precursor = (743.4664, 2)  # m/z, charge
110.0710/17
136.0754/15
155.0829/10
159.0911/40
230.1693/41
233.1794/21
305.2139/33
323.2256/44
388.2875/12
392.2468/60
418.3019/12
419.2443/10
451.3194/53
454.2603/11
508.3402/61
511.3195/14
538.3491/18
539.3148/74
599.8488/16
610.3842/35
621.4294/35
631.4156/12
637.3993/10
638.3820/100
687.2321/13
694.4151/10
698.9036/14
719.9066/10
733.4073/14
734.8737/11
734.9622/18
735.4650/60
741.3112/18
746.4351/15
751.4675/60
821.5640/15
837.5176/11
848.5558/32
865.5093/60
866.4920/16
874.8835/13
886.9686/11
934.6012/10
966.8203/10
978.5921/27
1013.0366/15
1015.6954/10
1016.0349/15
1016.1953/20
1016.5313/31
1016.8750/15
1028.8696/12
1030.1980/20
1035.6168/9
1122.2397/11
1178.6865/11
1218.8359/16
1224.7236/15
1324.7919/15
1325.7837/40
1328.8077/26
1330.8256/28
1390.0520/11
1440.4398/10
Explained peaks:
| m/z | ion |
|---|---|
| 451.32 | y1 |
| 508.34 | y2 |
| 621.43 | y3 |
| 735.47 | y4 |
| 848.56 | y5 |
| 392.25 | b1 |
| 539.31 | b2 |
| 638.38 | b3 |
| 751.47 | b4 |
| 865.51 | b5 |
| 978.59 | b6 |
| 1035.62 | b7 |
| 511.32 | a2 |
| 610.38 | a3 |
| 837.52 | a5 |
| 734.96 | precursor-17^2 |
| 305.21 | intact tag |
What it could be:
* [TMTpro]-SFVLNLGK[TMTpro]	near certain
Modified residues: a TMTpro tag on the N-terminus and a TMTpro tag on K8
Chemical formula: C57[13C]14H118N12[15N]4O17
Calculated monoisotopic mass: 1484.9212 Da
Error: -2.0 ppm
Explained intensity: 49%
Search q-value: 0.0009
Precursor neutral mass: 1484.918 Da
Order taken from the database: none

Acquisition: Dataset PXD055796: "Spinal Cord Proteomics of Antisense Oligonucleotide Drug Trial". Sample from Homo sapiens. Sample conditions: run type: fraction series; material: spinal cord tissue; extract: high-pH reversed-phase peptide fraction; fraction: 43. For digestion, trypsin was used. Fragmentation: HCD; instrument: Orbitrap Astral.